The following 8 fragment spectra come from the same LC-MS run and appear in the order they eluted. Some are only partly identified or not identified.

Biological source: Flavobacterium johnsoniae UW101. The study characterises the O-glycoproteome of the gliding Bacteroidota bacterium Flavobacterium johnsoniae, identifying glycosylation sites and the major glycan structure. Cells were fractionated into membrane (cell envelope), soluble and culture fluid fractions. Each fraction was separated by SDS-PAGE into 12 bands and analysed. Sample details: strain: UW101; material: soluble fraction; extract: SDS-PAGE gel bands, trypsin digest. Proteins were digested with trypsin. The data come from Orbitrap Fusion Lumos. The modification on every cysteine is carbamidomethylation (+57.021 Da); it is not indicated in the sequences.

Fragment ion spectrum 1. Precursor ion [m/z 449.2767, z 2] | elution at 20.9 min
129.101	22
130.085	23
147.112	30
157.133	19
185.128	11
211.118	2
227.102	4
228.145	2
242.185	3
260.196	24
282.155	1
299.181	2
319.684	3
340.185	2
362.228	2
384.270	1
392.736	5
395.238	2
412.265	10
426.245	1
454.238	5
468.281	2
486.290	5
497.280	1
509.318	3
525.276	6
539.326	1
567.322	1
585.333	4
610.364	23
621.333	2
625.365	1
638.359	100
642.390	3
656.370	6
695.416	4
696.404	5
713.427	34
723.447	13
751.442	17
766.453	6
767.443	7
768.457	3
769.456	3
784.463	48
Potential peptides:
#1 LAARPEIK 99%
Intensity explained: 93% | Bond coverage: 7 of 7
Assignments:
  129.101 y1-H2O
  130.085 y1-NH3
  147.112 y1
  157.133 a2
  185.128 b2
  227.102 int PE
  228.145 int AR
  242.185 y2-H2O
  260.196 y2
  299.181 int AAR
  319.684 b6 2+
  340.185 int PEI
  384.270 a4
  392.736 y7 2+
  395.238 b4-NH3
  412.265 b4
  454.238 int ARPE
  468.281 y4-H2O
  486.290 y4
  509.318 b5
  610.364 a6
  621.333 b6-NH3
  625.365 y5-NH3
  638.359 b6
  642.390 y5
  695.416 y6-H2O
  696.404 y6-NH3
  713.427 y6
  723.447 a7
  751.442 b7
  766.453 y7-H2O
  767.443 y7-NH3
  784.463 y7

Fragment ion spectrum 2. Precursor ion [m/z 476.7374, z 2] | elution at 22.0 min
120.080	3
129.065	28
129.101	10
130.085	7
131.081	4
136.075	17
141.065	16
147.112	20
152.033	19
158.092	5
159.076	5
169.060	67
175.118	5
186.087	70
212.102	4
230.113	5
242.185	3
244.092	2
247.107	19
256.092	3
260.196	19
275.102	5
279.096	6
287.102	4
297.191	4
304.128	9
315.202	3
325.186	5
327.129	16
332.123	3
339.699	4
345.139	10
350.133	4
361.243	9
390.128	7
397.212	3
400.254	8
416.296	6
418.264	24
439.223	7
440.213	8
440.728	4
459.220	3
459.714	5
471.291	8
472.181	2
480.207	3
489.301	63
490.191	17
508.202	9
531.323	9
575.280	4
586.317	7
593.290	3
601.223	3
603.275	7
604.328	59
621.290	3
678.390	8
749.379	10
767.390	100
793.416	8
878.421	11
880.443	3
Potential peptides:
#1 GQYDAGTIK 99%
Intensity explained: 71% | Bond coverage: 7 of 8
Assignments:
  129.065 int AG
  129.101 y1-H2O
  130.085 y1-NH3
  136.075 Imm-Y
  147.112 y1
  158.092 a2
  169.060 b2-NH3
  186.087 b2
  212.102 int AGT-H2O
  230.113 int AGT
  242.185 y2-H2O
  244.092 int DAG
  260.196 y2
  279.096 int YD
  332.123 b3-NH3
  345.139 int DAGT
  350.133 int YDA
  361.243 y3
  400.254 y4-H2O
  418.264 y4
  439.223 y8-H2O 2+
  471.291 y5-H2O
  489.301 y5
  586.317 y6-H2O
  604.328 y6
  749.379 y7-H2O
  767.390 y7
  878.421 y8-NH3
Another precursor seems to contribute: ASDFDIKR [z=2] - b2 159.076, y1 175.118, y3 416.296, y4 531.323, y5 678.390, y6 793.416, y7 880.443

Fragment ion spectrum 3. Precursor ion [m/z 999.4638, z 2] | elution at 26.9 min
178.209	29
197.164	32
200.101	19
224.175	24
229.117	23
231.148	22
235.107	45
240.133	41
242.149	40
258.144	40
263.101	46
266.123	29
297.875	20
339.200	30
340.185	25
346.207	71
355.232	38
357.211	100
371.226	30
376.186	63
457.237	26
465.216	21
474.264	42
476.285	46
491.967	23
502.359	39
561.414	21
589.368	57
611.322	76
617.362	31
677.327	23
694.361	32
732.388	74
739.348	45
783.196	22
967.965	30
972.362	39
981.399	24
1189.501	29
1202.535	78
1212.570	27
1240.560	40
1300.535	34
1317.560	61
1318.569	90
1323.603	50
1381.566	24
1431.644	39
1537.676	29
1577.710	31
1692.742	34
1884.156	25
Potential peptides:
#1 KLDFIDSEEYM[+15.9949]HQAQK 90%
Intensity explained: 56% | Bond coverage: 7 of 15
Assignments:
  224.175 b2-H2O
  258.144 y2-NH3
  339.200 b3-H2O
  340.185 b3-NH3
  346.207 y3
  357.211 b3
  376.186 int LDF
  457.237 y4-NH3
  465.216 int HQAQ
  474.264 y4
  589.368 a5
  611.322 y5
  617.362 b5
  694.361 y6-CH4SO
  732.388 b6
  1202.535 y10-CH4SO
  1212.570 a10
  1240.560 b10
  1317.560 y11-CH4SO
  1318.569 y11-CH4SO 13C
  1323.603 b11-CH4SO
  1381.566 y11
  1577.710 y13-CH4SO
  1692.742 y14-CH4SO

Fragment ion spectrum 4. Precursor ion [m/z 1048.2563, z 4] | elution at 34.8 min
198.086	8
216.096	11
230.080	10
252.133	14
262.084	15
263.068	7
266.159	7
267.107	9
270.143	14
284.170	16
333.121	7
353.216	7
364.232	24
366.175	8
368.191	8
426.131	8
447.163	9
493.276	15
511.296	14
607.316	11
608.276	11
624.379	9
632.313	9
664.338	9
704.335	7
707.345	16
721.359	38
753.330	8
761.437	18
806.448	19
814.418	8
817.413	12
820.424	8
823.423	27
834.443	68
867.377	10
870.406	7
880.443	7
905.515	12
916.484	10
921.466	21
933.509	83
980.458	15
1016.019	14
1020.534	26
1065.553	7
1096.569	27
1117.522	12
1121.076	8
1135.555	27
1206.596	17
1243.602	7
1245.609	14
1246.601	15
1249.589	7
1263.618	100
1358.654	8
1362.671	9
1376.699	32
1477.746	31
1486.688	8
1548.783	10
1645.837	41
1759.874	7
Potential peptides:
#1 LIHENGGLVYM[+15.9949]DGANM[+15.9949]NAQVGLTNPATIGADVCHLNLHK 99%
Intensity explained: 87% | Bond coverage: 26 of 38
Assignments:
  198.086 int TN-H2O
  216.096 int TN
  252.133 int PAT-H2O
  262.084 int NM[+15.9949]
  263.068 int M[+15.9949]D
  266.159 y2-H2O
  267.107 int HE
  270.143 int PAT
  284.170 y2
  333.121 int ANM[+15.9949]
  364.232 b3
  426.131 int YM[+15.9949]D
  447.163 int ANM[+15.9949]N
  493.276 b4
  511.296 y4
  607.316 b5
  624.379 y5
  632.313 y11 2+
  664.338 b6
  704.335 b7-NH3
  721.359 b7
  761.437 y6
  806.448 a8
  814.418 y15-H2O 2+
  817.413 b8-NH3
  823.423 y15 2+
  834.443 b8
  880.443 y16 2+
  905.515 a9
  916.484 b9-NH3
  921.466 y7
  933.509 b9
  1016.019 y19 2+
  1020.534 y8
  1065.553 y20 2+
  1096.569 b10
  1121.076 y21-NH3 2+
  1135.555 y9
  1206.596 y10
  1243.602 b11
  1245.609 y11-H2O
  1246.601 y11-NH3
  1263.618 y11
  1376.699 y12
  1477.746 y13
  1486.688 b14
  1548.783 y14
  1645.837 y15
  1759.874 y16

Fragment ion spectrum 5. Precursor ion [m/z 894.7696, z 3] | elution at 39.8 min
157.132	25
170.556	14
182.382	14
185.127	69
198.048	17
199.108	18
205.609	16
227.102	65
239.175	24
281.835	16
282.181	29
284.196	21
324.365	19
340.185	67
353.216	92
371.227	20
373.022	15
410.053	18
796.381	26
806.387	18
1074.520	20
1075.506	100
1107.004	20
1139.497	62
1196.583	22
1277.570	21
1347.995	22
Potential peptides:
#1 LAVSVPELYTGYLHPGDEM[+15.9949]SFNVK 60%
#2 something unlisted 40%
Assignments:
  157.132 a2
  185.127 b2
  284.196 b3
  340.185 int PEL
  353.216 b4-H2O
  371.227 b4
  1075.506 y10-CH4SO
  1107.004 y19 2+
  1139.497 y10

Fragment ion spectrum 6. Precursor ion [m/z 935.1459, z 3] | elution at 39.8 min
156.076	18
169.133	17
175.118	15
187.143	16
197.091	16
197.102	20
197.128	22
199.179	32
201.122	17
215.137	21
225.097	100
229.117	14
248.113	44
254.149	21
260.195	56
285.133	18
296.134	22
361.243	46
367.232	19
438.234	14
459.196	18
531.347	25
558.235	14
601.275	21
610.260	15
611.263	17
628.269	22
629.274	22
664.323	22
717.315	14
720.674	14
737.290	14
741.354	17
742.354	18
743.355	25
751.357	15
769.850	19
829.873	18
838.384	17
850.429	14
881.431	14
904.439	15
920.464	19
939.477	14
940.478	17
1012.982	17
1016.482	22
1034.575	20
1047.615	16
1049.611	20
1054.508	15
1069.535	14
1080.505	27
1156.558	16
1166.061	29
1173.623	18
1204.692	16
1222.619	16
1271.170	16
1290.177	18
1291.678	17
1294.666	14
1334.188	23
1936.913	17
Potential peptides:
#1 HSAYYDFGAQHRIEILEELGLTLK 90%
Intensity explained: 31% | Bond coverage: 10 of 23
Assignments:
  197.102 a2
  225.097 b2
  260.195 y2
  296.134 b3
  361.243 y3
  459.196 b4
  531.347 y5
  717.315 b12 2+
  737.290 b6
  829.873 b14-NH3 2+
  838.384 b14 2+
  1080.505 b18 2+
  1156.558 b20-H2O 2+
  1290.177 y22 2+

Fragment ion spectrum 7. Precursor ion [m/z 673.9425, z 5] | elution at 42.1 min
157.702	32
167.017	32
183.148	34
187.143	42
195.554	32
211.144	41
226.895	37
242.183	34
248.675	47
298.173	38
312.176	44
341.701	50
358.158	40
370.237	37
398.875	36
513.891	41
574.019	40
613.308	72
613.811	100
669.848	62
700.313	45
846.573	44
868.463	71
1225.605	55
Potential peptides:
#1 LTTIDQPGFEM[+15.9949]GHTAVSILIDEIADIKEHR 60%
#2 something unlisted 40%
Assignments:
  187.143 a2
  298.173 b3-H2O
  312.176 y2
  341.701 y5 2+
  358.158 int IDE
  613.308 y10 2+
  613.811 y10 2+ 13C
  669.848 y11 2+
  868.463 y7
  1225.605 y10

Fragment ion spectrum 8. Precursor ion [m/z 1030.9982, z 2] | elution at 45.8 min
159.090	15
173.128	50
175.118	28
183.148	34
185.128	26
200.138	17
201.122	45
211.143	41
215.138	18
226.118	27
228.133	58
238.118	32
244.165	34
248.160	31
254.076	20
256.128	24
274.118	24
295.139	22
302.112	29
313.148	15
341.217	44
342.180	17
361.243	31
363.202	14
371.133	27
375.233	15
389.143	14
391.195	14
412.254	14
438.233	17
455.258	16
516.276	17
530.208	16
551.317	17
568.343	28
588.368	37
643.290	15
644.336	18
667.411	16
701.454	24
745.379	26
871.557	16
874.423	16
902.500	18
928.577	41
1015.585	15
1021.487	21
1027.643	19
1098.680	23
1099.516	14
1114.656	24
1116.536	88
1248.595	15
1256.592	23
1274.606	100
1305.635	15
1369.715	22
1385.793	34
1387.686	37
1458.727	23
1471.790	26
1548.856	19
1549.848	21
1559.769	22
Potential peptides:
#1 DWSITALGTPNNWTESLR 99%
Intensity explained: 33% | Bond coverage: 9 of 17
Assignments:
  159.090 Imm-W
  175.118 y1
  238.118 int GTP-H2O
  256.128 int GTP
  274.118 a2
  295.139 int TPN-H2O
  302.112 b2
  313.148 int TPN
  371.133 b3-H2O
  375.233 y3
  389.143 b3
  1099.516 y9-NH3
  1116.536 y9
  1256.592 y11-H2O
  1274.606 y11
  1387.686 y12
  1458.727 y13
  1559.769 y14